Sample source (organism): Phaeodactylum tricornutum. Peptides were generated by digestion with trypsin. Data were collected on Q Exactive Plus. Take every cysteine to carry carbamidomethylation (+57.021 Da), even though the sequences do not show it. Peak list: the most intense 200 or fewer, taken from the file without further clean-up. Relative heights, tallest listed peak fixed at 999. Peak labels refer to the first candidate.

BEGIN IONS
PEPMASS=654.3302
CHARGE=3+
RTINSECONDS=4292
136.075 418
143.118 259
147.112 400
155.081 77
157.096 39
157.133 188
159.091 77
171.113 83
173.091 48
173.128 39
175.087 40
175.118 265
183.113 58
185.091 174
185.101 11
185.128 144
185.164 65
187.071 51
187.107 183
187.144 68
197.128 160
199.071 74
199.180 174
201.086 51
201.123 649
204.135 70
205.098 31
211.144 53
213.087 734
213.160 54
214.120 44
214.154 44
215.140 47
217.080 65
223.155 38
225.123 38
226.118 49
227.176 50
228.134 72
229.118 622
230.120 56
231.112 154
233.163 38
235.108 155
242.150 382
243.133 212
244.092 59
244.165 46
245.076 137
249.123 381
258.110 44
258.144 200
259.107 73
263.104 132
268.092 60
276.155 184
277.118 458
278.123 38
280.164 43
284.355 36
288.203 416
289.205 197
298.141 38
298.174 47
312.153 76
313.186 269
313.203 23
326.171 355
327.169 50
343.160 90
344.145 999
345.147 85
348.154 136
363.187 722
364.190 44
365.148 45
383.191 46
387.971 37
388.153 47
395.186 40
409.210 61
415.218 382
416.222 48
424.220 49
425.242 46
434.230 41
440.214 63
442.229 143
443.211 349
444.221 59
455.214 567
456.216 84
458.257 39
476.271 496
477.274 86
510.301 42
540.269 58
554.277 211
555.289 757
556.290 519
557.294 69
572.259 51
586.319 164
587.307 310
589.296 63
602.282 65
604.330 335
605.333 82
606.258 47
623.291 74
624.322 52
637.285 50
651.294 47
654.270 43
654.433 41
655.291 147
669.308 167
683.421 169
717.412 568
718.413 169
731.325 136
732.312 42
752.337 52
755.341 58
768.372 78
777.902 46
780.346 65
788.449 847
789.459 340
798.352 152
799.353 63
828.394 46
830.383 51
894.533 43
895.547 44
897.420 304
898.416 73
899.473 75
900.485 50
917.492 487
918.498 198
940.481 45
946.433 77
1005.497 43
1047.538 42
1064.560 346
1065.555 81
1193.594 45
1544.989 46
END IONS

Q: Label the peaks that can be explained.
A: 147.11 [y1], 157.13 [internal-AL-CO], 173.09 [y3-H2O^2+], 185.09 [internal-PD-CO], 185.13 [internal-AL], 197.13 [internal-VP], 199.07 [internal-SE-H2O], 201.09 [internal-EA], 201.12 [a2], 213.09 [internal-PD], 214.15 [internal-LQ-CO], 215.14 [internal-LE-CO], 217.08 [internal-SE], 225.12 [internal-LE-H2O], 229.12 [b2], 230.12 [b2 isotope], 242.15 [internal-LQ], 243.13 [internal-LE], 245.08 [internal-ED], 249.12 [internal-EF-CO], 258.14 [y2-H2O], 259.11 [internal-EF-H2O], 276.16 [y2], 277.12 [internal-EF], 278.12 [internal-EF isotope], 312.15 [internal-DVP], 313.19 [internal-ALQ], 326.17 [internal-PDL], 344.15 [b3], 345.15 [b3 isotope], 348.15 [internal-FEA], 363.19 [y3], 364.19 [y3 isotope], 415.22 [a4], 416.22 [a4 isotope], 425.24 [internal-VPDL], 442.23 [internal-EALQ], 443.21 [b4], 455.21 [internal-PDLE], 456.22 [internal-PDLE isotope], 458.26 [y4-H2O], 476.27 [y4], 477.27 [y4 isotope], 540.27 [b5], 586.32 [y5-H2O], 587.31 [y5-NH3], 602.28 [internal-PDLEF], 604.33 [y5], 605.33 [y5 isotope], 637.29 [b6-H2O], 717.41 [y6], 718.41 [y6 isotope], 731.33 [internal-PDLEFE], 768.37 [b7], 788.45 [y7], 789.46 [y7 isotope], 897.42 [b8], 898.42 [b8 isotope], 899.47 [y8-H2O], 917.49 [y8], 918.50 [y8 isotope], 1047.54 [y9-NH3], 1064.56 [y9], 1065.56 [y9 isotope], 1193.59 [y10]

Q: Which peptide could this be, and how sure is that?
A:
1. VEDVPDLEFEALQLSEK, firm

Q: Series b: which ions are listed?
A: b2, b3, b4, b5, b7 and b8.

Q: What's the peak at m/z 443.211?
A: What appears at m/z 443.211 is b4, namely the first 4 residues (VEDV), charge 1+.